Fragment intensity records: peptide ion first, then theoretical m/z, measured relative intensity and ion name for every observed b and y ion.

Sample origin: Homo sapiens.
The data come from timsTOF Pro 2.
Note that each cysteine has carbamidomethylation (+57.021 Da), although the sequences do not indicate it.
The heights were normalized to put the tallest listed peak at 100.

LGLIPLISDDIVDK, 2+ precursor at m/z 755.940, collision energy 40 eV
(1114.599,100.0) = y10
(284.197,50.5) = b3
(262.140,30.6) = y2
(589.319,29.7) = y5
(904.462,28.0) = y8
(474.292,22.8) = y4
(791.378,22.3) = y7
(704.346,19.1) = y6
(1017.546,17.6) = y9
(494.334,16.1) = b5
(361.208,14.7) = y3
(1227.683,12.6) = y11
(607.418,11.7) = b6
(397.281,10.2) = b4
(922.561,10.2) = b9
(720.502,2.0) = b7

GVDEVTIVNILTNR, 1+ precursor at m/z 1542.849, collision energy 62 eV
(503.294,100.0) = y4
(500.235,81.1) = b5
(813.435,76.6) = b8
(1142.689,56.7) = y10
(601.283,54.9) = b6
(1271.732,31.5) = y11
(272.124,8.1) = b3
(1254.694,8.1) = b12

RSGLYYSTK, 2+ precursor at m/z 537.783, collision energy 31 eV
(577.309,100.0) = b5
(248.160,72.2) = y2
(740.373,58.6) = b6
(827.405,48.5) = b7
(414.246,47.5) = b4
(335.193,38.9) = y3
(918.457,37.4) = y8
(661.319,34.4) = y5
(831.425,34.4) = y7
(928.452,30.8) = b8
(498.256,26.8) = y4

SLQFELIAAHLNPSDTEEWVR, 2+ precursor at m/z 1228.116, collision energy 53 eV
(718.377,100.0) = b6
(1223.678,47.3) = b11
(819.400,45.9) = y6
(1118.511,45.9) = y9
(329.182,44.6) = b3
(902.498,40.6) = b8
(589.309,39.2) = y4
(973.535,32.4) = b9
(1232.554,32.4) = y10
(605.293,28.4) = b5
(831.461,26.3) = b7
(1110.594,15.5) = b10
(1624.771,6.8) = y14
(718.352,6.1) = y5

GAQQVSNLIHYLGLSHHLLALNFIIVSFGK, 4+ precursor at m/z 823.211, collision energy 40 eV
(537.303,100.0) = y5
(1264.182,58.6) = b23++
(512.795,56.9) = y9++
(351.203,50.7) = y3
(571.283,47.6) = b6
(983.567,45.8) = y18++
(1041.566,45.8) = b19++
(484.251,44.0) = b5
(325.697,43.1) = y6++
(786.469,41.8) = y14++
(1121.641,41.8) = y20++
(650.387,41.3) = y6
(257.124,40.5) = b3
(717.940,40.5) = y13++
(1133.626,40.5) = b21++
(791.423,35.5) = b15++
(1190.648,35.5) = b22++
(438.235,30.7) = y4
(1321.788,26.2) = y12
(798.410,24.9) = b8
(1024.583,24.9) = y9
(910.540,24.0) = y8
(1077.084,24.0) = b20++
(1137.667,24.0) = y10
(1208.704,22.2) = y11
(1246.712,19.6) = y22++
(685.326,18.2) = b7
(606.312,16.4) = b11++
(1190.170,13.8) = y21++
(1381.722,11.6) = b13
(763.471,4.0) = y7

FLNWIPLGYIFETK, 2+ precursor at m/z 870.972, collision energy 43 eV
(1067.577,100.0) = y9
(561.282,66.8) = b4
(674.366,21.4) = b5
(261.160,12.5) = b2
(377.203,12.2) = y3
(1180.661,9.6) = y10
(637.356,8.8) = y5
(857.440,8.8) = y7
(970.524,8.6) = y8
(524.271,6.4) = y4
(375.203,5.9) = b3
(800.419,5.8) = y6
(941.524,4.8) = b8
(1366.741,4.2) = y11
(884.503,3.8) = b7
(771.419,3.7) = b6
(1480.783,3.6) = y12
(248.160,3.6) = y2
(1104.588,1.3) = b9

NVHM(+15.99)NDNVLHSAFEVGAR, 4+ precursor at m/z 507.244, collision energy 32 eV
(639.288,100.0) = b11++
(973.485,88.6) = y9
(749.394,79.8) = y7
(1086.569,67.5) = y10
(595.772,66.7) = b10++
(678.357,63.1) = y6
(531.289,60.5) = y5
(303.178,50.9) = y3
(402.246,7.9) = y4
(890.907,7.9) = b16++

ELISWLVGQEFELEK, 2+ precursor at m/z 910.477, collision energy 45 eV
(979.473,100.0) = y8
(1078.542,53.5) = y9
(356.218,51.9) = b3
(389.239,50.1) = y3
(629.329,47.1) = b5
(794.393,38.0) = y6
(841.482,35.7) = b7
(742.413,33.0) = b6
(243.134,30.6) = b2
(443.250,24.2) = b4
(922.452,22.9) = y7
(665.350,21.5) = y5
(1155.604,20.5) = b10
(518.282,20.2) = y4
(1026.562,18.5) = b9
(1577.821,16.8) = y13
(1191.626,16.2) = y10
(1464.737,15.1) = y12
(1377.705,12.5) = y11

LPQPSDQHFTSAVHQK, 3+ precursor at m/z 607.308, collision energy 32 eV
(741.360,100.0) = y13++
(649.318,69.8) = y11++
(591.804,51.7) = y10++
(459.246,47.1) = y8++
(412.230,46.3) = y3
(339.203,45.9) = b3
(669.368,40.5) = y6
(452.220,37.6) = b8++
(853.916,36.0) = y15++
(766.373,33.9) = b7
(619.794,33.5) = b11++
(917.484,32.6) = y8
(805.390,32.2) = y14++
(511.299,29.8) = y4
(770.416,29.8) = y7
(275.171,28.9) = y2
(1054.543,23.1) = y9
(773.376,22.7) = b14++
(692.834,20.7) = y12++
(638.314,16.5) = b6
(1182.601,16.1) = y10
(576.278,12.8) = b10++
(385.711,3.7) = y7++